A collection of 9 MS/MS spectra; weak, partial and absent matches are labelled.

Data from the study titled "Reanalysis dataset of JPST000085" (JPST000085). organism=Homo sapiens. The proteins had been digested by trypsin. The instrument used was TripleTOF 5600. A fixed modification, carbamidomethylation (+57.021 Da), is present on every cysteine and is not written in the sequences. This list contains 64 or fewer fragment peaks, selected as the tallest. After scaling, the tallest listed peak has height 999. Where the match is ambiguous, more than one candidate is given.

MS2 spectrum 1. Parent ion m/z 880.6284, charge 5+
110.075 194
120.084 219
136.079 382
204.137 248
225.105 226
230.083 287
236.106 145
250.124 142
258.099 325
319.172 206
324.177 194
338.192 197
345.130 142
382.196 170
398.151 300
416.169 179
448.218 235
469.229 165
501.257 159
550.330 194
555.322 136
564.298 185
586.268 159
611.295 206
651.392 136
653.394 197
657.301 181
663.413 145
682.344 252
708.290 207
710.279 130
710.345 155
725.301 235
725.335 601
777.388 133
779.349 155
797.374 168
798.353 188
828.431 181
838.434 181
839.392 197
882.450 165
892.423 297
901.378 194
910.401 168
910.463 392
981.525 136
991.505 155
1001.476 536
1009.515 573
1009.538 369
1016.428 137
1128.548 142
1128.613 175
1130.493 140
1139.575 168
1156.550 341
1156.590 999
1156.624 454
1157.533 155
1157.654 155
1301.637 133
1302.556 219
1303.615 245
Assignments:
204.137 → y2 +GK
725.301 → y6
1001.476 → y8 +YL
1130.493 → y9 +E
230.083 → b2 +DN
710.345 → b6
797.374 → b7 +S
910.463 → b8 +L
1009.515 → b9 +V
1156.590 → b10 +F
708.290 → y6-NH3
779.349 → b7-H2O
892.423 → b8-H2O
991.505 → b9-H2O
1139.575 → b10-NH3
882.450 → a8
981.525 → a9
586.268 → internal PCSALG
110.075 → H immonium
120.084 → F immonium
136.079 → Y immonium
Proposed peptide: DNVPFHSLVFPCSALGAEDNYTLVSHLIATEYLNYEDGK (0.60)

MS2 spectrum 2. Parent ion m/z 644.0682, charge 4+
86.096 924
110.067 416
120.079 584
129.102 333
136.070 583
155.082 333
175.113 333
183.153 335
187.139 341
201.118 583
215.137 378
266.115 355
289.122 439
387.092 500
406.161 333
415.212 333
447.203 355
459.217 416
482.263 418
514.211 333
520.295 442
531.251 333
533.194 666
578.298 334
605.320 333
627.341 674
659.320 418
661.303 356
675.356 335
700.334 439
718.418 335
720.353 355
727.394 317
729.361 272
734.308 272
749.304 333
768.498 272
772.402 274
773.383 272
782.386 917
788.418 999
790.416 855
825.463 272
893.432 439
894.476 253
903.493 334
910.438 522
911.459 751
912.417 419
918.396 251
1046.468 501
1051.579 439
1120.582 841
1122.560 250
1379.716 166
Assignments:
520.295 → y4
782.386 → y6 +DF
910.438 → y7 +Q
1120.582 → y9 +PL
215.137 → b2 +TI
627.341 → b6
790.416 → b7 +Y
903.493 → b8 +I
893.432 → y7-NH3
772.402 → b7-H2O
773.383 → b7-NH3
86.096 → L/I immonium
120.079 → F immonium
Proposed peptide: TILQGNYIQYSGDPLQDFTLMR (0.90)
Share of listed intensity explained: 31%

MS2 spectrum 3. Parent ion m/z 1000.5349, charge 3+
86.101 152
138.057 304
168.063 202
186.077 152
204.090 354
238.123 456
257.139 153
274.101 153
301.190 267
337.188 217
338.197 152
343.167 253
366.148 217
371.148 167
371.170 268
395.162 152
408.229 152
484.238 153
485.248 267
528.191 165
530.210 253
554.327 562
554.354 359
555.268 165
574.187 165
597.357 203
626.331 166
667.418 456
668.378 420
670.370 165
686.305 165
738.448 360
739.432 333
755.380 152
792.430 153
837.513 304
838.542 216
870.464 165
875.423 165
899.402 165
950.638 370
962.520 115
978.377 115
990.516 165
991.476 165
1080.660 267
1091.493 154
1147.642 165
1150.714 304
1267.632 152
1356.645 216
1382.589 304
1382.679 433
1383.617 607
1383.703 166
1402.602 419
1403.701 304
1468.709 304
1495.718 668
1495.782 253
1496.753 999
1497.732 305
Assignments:
301.190 → y3 +GPK
554.327 → y6 +PGV
667.418 → y7 +L
738.448 → y8 +A
837.513 → y9 +V
484.238 → b5
990.516 → b9
1495.718 → b14
Proposed peptide: (-17.03)-QTSAILQQHYGGDIPASVAELVALPGVGPK (0.90)
Share of listed intensity explained: 18%

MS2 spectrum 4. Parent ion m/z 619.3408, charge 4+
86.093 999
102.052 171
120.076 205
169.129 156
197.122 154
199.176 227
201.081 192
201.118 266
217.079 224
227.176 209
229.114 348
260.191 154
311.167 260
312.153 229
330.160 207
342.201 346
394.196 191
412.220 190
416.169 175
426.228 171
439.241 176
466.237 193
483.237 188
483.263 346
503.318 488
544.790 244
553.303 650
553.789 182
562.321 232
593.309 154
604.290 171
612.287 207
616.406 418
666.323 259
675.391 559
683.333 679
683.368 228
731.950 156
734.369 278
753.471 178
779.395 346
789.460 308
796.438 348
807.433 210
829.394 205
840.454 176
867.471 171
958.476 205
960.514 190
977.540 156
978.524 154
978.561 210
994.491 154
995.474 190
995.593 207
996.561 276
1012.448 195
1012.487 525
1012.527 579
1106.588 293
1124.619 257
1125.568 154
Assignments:
503.318 → y5
616.406 → y6 +I
753.471 → y7 +H
562.321 → y10++ +QQN
675.391 → y12++ +LI
731.950 → y13++ +L
789.460 → y14++ +D
996.561 → y18++
483.263 → b5
683.333 → b7 +AE
1012.487 → b10 +LTD
1125.568 → b11 +L
977.540 → y9-H2O
978.524 → y9-NH3
1106.588 → y10-NH3
553.303 → y10-H2O++
466.237 → b5-NH3
779.395 → b8-NH3
994.491 → b10-H2O
995.474 → b10-NH3
342.201 → internal DLL
412.220 → internal PVNT
Proposed peptide: APVNTAELTDLLIQQNHIGSVIK (0.90)
Share of listed intensity explained: 42%

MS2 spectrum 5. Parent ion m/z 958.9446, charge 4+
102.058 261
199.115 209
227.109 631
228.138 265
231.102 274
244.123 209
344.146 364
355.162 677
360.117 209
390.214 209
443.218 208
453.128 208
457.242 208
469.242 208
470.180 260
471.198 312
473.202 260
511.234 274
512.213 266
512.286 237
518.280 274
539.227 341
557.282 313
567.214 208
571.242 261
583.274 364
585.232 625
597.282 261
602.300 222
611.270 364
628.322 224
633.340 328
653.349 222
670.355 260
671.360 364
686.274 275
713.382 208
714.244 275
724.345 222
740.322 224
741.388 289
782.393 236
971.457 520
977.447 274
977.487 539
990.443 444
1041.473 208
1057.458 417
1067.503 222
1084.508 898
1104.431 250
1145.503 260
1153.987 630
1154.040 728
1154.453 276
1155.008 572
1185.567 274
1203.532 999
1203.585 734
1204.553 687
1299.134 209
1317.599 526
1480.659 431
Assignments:
518.280 → y4
977.447 → y8
1203.532 → y10 +PE
1317.599 → y11 +N
1480.659 → y12 +Y
1153.987 → y19++
741.388 → b7
1084.508 → b10 +DDI
1145.503 → y19-NH3++
611.270 → b6-NH3
724.345 → b7-NH3
1067.503 → b10-NH3
713.382 → a7
Proposed peptide: DGELNVLDDILTEVPEQDDELYNPESEQDKNEK (0.60)

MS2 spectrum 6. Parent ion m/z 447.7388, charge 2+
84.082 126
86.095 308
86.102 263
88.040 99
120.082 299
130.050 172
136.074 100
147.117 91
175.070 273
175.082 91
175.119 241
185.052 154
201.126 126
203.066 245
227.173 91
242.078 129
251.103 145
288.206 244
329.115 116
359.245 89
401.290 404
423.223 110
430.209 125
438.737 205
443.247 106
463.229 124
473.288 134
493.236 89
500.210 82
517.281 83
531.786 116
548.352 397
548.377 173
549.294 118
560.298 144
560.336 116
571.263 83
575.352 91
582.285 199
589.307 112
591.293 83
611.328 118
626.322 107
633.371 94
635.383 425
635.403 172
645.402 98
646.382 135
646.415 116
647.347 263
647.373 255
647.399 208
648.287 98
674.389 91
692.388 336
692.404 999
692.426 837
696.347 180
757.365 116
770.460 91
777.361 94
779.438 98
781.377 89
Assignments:
175.119 → y1 +R
288.206 → y2 +L
401.290 → y3 +L
548.352 → y4 +F
635.383 → y5 +S
692.404 → y6 +G
779.438 → y7 +S
203.066 → b2 +DS
674.389 → y6-H2O
242.078 → b3-H2O
329.115 → b4-H2O
88.040 → a1
175.070 → a2
438.737 → parent-H2O++
86.095 → L/I immonium
120.082 → F immonium
Proposed peptide: DSGSFLLR (0.99)
Share of listed intensity explained: 40%

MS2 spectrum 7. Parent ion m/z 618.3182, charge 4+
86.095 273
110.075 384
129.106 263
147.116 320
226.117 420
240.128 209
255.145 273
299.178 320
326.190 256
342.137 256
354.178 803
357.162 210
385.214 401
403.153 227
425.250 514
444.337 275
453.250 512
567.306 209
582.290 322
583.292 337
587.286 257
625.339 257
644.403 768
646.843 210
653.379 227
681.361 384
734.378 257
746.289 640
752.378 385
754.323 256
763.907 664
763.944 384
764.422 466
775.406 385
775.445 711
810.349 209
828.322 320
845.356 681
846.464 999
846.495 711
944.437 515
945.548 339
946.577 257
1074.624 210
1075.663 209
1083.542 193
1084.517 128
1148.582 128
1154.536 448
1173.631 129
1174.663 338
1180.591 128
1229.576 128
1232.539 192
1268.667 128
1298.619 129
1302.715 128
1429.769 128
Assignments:
147.116 → y1 +K
644.403 → y6
775.445 → y7 +M
846.464 → y8 +A
945.548 → y9 +V
1173.631 → y11 +VE
1429.769 → y15
763.907 → y16++ +P
299.178 → b3 +NAI
746.289 → b7
845.356 → b8 +V
944.437 → b9 +V
828.322 → b8-NH3
354.178 → internal PGAGA
453.250 → internal PGAGAV
86.095 → L/I immonium
Proposed peptide: NAIDDGCVVPGAGAVEVAMAEALIK (0.90)
Share of listed intensity explained: 41%

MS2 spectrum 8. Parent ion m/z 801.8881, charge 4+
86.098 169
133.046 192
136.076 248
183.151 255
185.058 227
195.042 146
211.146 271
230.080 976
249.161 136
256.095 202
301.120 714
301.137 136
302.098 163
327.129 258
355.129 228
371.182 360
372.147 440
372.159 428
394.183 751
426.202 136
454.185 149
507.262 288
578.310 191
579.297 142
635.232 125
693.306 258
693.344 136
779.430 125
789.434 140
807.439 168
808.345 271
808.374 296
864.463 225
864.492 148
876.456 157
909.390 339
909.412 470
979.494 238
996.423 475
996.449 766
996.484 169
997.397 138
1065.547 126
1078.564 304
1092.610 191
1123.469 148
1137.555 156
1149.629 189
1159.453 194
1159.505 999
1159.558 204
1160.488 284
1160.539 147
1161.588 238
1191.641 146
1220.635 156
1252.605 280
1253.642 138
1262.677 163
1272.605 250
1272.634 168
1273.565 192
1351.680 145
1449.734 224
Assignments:
394.183 → y3 +CSK
507.262 → y4 +I
578.310 → y5 +A
808.345 → y7 +DD
909.390 → y8 +T
996.423 → y9 +S
1159.505 → y10 +Y
1272.605 → y11 +L
693.344 → y12++ +L
230.080 → b2 +DN
301.120 → b3 +A
372.147 → b4 +A
1449.734 → b14
1272.634 → y22-H2O++
355.129 → b4-NH3
454.185 → b5-NH3
302.098 → internal DDA
86.098 → L/I immonium
133.046 → C(cam) immonium
136.076 → Y immonium
Proposed peptide: DNAAVDGISLHLQDICPLLYSTDDAICSK (0.90)
Share of listed intensity explained: 44%

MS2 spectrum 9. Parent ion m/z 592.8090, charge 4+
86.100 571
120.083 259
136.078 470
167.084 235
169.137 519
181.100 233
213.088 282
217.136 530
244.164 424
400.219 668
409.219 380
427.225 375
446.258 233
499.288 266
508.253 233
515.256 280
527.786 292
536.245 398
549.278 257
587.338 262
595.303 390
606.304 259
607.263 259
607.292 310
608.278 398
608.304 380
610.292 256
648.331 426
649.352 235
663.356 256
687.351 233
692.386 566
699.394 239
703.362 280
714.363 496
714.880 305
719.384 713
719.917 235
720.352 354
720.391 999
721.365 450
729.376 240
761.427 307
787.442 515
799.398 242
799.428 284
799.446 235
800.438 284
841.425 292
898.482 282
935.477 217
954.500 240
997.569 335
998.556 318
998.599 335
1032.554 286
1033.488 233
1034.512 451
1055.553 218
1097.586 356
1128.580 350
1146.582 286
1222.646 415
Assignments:
244.164 → y2 +PK
587.338 → y5 +LTE
799.428 → y7 +PD
400.219 → y7++
527.786 → y10++ +PSA
1222.646 → y12 +PA
536.245 → b4
607.292 → b5 +A
409.219 → b7++ +LP
1033.488 → b9 +TD
1146.582 → b10 +L
427.225 → y8-NH3++
799.398 → b7-H2O
508.253 → b9-H2O++
1128.580 → b10-H2O
86.100 → L/I immonium
136.078 → Y immonium
800.438 → y7 iso1
Proposed peptide: YRSEALPTDLPAPSAPDLTEPK (0.90)
Share of listed intensity explained: 30%